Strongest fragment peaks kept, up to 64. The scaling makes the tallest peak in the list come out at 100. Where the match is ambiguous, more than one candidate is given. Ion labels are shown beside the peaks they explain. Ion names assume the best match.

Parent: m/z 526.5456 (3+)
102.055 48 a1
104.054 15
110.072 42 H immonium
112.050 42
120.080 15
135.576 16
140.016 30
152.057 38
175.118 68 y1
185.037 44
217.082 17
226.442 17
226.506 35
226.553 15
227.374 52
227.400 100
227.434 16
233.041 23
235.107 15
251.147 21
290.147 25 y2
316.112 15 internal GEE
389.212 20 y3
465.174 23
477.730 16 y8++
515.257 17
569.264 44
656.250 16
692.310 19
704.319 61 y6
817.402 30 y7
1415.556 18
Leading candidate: EC[Methylthio]EDTHLGEEVDR
ID confidence: very high
Mods: methylthio (MMTS) blocking on C2; Theoretical neutral mass: 1576.6134 Da; Precursor mass error: +1.0 ppm; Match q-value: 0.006; Protein: Nardilysin (NRDC, O43847)

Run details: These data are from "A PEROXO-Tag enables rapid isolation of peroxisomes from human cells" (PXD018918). This one is from Homo sapiens. Sample details: strain: HEK293T; material: whole-cell lysate; extract: none (whole-cell digest); pool: Control-PEROXO and HA-PEROXO cells combined, high pH fractionated. The digesting enzyme was trypsin. Analysis was carried out on Q Exactive HF-X.